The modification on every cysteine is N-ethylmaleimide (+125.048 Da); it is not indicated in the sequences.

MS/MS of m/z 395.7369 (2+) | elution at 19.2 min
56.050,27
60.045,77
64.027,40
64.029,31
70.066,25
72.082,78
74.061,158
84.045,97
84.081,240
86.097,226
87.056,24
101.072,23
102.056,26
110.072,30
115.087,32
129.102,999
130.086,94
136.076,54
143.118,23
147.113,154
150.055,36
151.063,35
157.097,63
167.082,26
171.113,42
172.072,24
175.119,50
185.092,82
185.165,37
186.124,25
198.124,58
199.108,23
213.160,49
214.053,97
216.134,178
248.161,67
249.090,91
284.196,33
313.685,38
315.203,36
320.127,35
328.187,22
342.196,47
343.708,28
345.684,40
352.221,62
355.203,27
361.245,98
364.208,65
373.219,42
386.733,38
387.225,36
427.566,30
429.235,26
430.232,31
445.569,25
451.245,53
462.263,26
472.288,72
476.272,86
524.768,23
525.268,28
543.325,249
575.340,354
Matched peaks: 147.113 [y1 +K], 248.161 [y2 +T], 361.245 [y3 +L], 476.272 [y4 +D], 575.340 [y5 +V], 352.221 [y6²⁺ +K], 216.134 [b2 +SK], 315.203 [b3 +V], 430.232 [b4 +D], 129.102 [y1-H2O], 130.086 [y1-NH3], 343.708 [y6-NH3²⁺], 198.124 [b2-H2O], 199.108 [b2-NH3], 60.045 [a1], 386.733 [precursor-H2O²⁺], 387.225 [precursor-NH3²⁺], 328.187 [internal VDL], 429.235 [internal VDLT], 72.082 [imm. V], 74.061 [imm. T], 84.081 [imm. K-NH3], 86.097 [imm. L/I]
Peptide call: SKVDLTK (99%)
Molecular formula: C34H63N9O12
Calculated mass: 789.4596 Da
Error: -0.5 ppm
Backbone bonds with an ion: 6 of 6
From protein: Kinesin-like protein Klp10A (Klp10A, Q960Z0)
Taxon: Drosophila melanogaster
Observed mass: 789.459 Da

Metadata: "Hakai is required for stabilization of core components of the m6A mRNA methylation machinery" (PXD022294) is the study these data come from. Organism of origin: Drosophila melanogaster. Sample details: strain: S2R+; material: cells; genotype: control knockdown (lacZ dsRNA). Protease: trypsin. Acquisition: HCD on Q Exactive Plus.